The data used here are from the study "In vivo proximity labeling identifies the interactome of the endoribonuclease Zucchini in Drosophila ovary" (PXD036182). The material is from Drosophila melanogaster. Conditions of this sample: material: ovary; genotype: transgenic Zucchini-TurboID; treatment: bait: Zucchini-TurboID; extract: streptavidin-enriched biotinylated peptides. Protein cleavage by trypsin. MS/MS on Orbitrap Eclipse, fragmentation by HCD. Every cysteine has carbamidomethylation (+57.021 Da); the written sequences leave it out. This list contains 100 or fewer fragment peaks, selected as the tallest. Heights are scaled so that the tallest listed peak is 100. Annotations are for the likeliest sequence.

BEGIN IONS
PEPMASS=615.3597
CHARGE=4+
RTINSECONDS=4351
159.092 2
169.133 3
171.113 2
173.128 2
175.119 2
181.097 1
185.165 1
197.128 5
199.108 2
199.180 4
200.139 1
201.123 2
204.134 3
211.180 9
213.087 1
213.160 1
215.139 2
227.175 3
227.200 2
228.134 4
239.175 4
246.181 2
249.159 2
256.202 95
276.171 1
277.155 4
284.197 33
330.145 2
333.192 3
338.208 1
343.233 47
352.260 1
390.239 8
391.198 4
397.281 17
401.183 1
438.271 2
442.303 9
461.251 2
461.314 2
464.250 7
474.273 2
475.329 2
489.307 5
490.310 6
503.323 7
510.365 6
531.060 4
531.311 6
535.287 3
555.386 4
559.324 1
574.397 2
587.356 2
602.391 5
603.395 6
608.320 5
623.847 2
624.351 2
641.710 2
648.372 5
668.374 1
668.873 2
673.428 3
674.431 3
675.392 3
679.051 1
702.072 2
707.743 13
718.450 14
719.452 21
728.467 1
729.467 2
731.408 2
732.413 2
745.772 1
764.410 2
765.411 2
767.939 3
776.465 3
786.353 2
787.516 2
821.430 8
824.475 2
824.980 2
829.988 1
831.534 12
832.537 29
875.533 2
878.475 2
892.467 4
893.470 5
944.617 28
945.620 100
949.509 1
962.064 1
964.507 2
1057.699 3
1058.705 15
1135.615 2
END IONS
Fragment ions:
- 707.743: y19 3+
- 464.250: y4
- 531.311: y19 4+ isotope
- 648.372: y6
- 197.128: a2
- 531.060: y19 4+
- 535.287: y5
- 204.134: y2
- 767.939: y14 2+
- 776.465: y7
- 675.392: y18 3+
- 438.271: y8 2+
- 641.710: y17 3+
- 732.413: y13 2+
- 824.980: y15 2+ isotope
- 875.533: y8
- 1135.615: y10
- 824.475: y15 2+
- 668.873: y12 2+ isotope
- 668.374: y12 2+
- 962.064: y17 2+
- 338.208: b3
Sequence: (pyro)-QLLPTFKIAKSIMEVKLAPYGK 90%
Mods: cyclisation to pyroglutamate on the N-terminus | Molecular formula: C117H192N26O29S | Calculated mass: 2457.4069 Da | Cleavages seen: 14 of 21 | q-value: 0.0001 | Residues the ladder does not order: Q1-L3, F6-K7, S11-I12, M13-E14, P19-Y20, G21-K22
Probably mixed in: INYLIGGFAAGGVFGAWK/3 at m/z 614.33, with b2 228.134, y2 333.192, b3 391.198, y4 461.251, y5 608.320, b7 731.408, y7 764.410, y8 821.430, b8 878.475, y9 892.467, b9 949.509